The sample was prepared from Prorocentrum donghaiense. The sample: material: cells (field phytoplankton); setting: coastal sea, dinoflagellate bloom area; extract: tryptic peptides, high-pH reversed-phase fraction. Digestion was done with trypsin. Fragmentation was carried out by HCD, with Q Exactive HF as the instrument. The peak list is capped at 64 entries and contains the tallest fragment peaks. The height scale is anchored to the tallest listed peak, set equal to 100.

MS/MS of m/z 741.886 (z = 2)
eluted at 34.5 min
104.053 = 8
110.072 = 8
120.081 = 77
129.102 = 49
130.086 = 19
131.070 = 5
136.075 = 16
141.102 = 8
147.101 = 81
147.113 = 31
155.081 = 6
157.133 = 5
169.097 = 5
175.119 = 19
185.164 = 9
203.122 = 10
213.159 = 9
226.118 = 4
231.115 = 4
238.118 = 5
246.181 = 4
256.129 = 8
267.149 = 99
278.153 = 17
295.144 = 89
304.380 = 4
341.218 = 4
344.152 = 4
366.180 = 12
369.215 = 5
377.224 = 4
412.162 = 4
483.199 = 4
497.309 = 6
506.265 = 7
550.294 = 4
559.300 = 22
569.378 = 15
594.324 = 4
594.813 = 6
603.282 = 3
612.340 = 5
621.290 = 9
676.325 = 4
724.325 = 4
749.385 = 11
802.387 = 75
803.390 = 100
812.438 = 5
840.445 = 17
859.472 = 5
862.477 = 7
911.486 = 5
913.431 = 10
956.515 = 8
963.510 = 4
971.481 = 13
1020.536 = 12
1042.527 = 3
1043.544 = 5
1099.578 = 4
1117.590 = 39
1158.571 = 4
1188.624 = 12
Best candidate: FFAPGTLKDEVMK (99%)
Modified residues: none; Bond coverage: 10 of 12; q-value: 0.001; Neutral mass: 1481.757 Da; Peptide ends: one end was not made by the enzyme
Fragment ions:
- y1, 147.11
- y2, 278.15
- y3, 377.22
- y4, 506.27
- y5, 621.29
- y6, 749.39
- y8, 963.51
- y9, 1020.54
- y10, 1117.59
- y10^2, 559.30
- y11, 1188.62
- y11^2, 594.81
- b2, 295.14
- b3, 366.18
- b8, 862.48
- y1-H2O, 129.10
- y1-NH3, 130.09
- y10-H2O, 1099.58
- y10-H2O^2, 550.29
- b6-H2O, 603.28
- a2, 267.15
- internal AP-CO, 141.10
- internal PG, 155.08
- internal AP, 169.10
- internal VM-CO, 203.12
- internal APG, 226.12
- internal VM, 231.12
- internal PGT-H2O, 238.12
- internal PGT, 256.13
- internal PGTL, 369.22
- internal PGTLK, 497.31
- imm(M), 104.05
- imm(F), 120.08